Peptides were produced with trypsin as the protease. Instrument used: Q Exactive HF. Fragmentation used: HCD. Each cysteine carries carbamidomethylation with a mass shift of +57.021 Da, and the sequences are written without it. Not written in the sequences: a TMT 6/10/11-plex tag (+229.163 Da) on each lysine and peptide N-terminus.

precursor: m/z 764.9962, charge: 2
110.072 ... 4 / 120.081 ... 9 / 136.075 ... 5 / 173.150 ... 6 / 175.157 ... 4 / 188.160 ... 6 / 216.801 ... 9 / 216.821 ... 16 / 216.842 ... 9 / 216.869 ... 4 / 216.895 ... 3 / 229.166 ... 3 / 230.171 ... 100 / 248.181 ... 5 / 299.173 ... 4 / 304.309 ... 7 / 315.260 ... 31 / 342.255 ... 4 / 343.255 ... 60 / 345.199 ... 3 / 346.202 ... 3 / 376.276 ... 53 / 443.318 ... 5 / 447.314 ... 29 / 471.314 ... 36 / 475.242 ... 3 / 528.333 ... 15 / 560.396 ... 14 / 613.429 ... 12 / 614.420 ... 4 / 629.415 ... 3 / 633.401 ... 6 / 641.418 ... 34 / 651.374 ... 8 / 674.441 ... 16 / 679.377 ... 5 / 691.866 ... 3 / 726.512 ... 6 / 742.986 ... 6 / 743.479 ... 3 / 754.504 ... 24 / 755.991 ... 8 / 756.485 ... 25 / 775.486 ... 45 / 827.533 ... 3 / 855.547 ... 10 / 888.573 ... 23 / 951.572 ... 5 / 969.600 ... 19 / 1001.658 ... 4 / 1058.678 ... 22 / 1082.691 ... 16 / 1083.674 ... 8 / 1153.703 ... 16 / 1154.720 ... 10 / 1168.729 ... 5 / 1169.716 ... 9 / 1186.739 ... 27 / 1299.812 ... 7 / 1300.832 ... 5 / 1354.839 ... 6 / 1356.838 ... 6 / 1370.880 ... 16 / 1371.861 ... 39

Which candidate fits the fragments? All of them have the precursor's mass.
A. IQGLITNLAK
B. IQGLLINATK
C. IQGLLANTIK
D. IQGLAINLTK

Which one? A, IQGLITNLAK.

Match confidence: very strong
Peaks accounted for:
230.171 → intact tag
299.173 → QGL internal
315.260 → a_1
343.255 → b_1
376.276 → y_1
443.318 → a_2
447.314 → y_2
471.314 → b_2
528.333 → b_3
560.396 → y_3
613.429 → a_4
641.418 → b_4
674.441 → y_4
726.512 → a_5
754.504 → b_5
755.991 → precursor-H2O++
756.485 → precursor-NH3++
775.486 → y_5
855.547 → b_6
888.573 → y_6
969.600 → b_7
1001.658 → y_7
1058.678 → y_8
1168.729 → y_9-H2O
1169.716 → y_9-NH3
1186.739 → y_9